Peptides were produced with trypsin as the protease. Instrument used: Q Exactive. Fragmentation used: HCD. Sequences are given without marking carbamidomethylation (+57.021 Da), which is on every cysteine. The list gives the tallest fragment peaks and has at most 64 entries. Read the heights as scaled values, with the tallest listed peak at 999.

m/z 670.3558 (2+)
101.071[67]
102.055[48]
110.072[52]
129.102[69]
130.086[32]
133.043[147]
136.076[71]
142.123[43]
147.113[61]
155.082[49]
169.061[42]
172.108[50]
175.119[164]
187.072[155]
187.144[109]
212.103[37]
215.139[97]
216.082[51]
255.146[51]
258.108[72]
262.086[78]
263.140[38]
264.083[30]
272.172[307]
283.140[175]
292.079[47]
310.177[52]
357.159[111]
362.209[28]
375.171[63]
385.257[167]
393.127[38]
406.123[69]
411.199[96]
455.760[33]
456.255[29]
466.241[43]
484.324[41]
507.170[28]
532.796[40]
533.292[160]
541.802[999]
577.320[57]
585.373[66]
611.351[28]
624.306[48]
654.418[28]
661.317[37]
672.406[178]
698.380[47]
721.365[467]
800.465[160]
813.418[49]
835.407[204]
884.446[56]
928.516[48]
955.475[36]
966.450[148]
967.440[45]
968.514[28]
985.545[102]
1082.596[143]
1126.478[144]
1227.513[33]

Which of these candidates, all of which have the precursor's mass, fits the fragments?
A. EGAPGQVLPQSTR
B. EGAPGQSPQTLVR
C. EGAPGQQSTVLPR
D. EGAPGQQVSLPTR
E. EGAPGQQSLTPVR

Choice C (EGAPGQQSTVLPR).

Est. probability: 0.99
Peak annotations: 101.071 [imm(Q)], 102.055 [a1], 155.082 [internal PG], 169.061 [b2-H2O], 175.119 [y1], 187.072 [b2], 255.146 [y2-NH3], 258.108 [b3], 272.172 [y2], 283.140 [internal PGQ], 385.257 [y3], 411.199 [internal PGQQ], 455.760 [y8-H2O^2+], 456.255 [y8-NH3^2+], 484.324 [y4], 532.796 [y10-H2O^2+], 533.292 [y10-NH3^2+], 541.802 [y10^2+], 577.320 [y11^2+], 585.373 [y5], 672.406 [y6], 800.465 [y7], 928.516 [y8], 968.514 [y9-NH3], 985.545 [y9], 1082.596 [y10]